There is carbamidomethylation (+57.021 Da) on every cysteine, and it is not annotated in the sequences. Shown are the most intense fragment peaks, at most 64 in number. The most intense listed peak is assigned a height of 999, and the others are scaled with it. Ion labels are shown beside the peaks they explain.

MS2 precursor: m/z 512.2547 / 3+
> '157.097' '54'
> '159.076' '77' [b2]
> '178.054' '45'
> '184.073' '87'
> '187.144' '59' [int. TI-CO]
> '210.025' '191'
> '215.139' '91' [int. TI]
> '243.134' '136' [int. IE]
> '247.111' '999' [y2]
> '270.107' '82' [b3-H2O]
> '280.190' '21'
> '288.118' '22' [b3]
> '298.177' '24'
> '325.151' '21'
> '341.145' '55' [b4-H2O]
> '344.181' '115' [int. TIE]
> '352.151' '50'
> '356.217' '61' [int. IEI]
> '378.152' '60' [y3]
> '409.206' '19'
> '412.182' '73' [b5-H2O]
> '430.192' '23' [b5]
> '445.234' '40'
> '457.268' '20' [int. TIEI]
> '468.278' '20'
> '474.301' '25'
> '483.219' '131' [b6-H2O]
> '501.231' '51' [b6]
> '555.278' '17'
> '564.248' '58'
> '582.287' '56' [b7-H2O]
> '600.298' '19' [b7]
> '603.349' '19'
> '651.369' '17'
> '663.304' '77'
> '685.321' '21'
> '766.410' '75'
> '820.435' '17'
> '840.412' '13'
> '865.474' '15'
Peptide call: GTEAAAVTTIEIMPM (very high, 99%)
PTMs: none
Formula: C65H111N15O23S2
Monoisotopic mass: 1533.7419 Da
Precursor mass error: +0.3 ppm
Share of listed intensity explained: 70%
Source protein: Alpha-1-antitrypsin homolog (LOC106608112, A0A1S3SAE4)
Position in protein: 376-390
Peptide ends: one end was not made by the enzyme
Residues the ladder does not order: G1-T2, T8-I12, P14-M15

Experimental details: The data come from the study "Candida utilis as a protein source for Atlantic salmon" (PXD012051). Source organism: Salmo salar. Sample conditions: material: blood plasma. The peptides result from digestion with trypsin. What were the spectra measured on? Q Exactive.